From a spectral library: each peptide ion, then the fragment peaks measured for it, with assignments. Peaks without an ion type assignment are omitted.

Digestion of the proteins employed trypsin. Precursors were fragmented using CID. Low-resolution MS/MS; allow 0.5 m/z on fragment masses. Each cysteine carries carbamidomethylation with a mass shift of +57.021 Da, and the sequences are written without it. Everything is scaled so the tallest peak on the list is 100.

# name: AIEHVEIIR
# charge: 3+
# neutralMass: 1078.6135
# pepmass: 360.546
|Product m/z|intensity [%]|Ion|
|:-:|:-:|:-:|
|157.15|10|a2 or y1-H2O|
|175.13|4|y1|
|185.14|6|b2|
|266.96|9|b5-H2O^2|
|383.90|3|y6^2|
|401.39|3|y3|
|402.36|1|y3 iso1|
|439.51|45|y7-H2O^2|
|448.46|100|y7^2|
|504.95|15|y8^2|
|530.36|2|y4|
|532.32|4|b5-H2O|
|629.44|3|y5|
Match probability: 0.99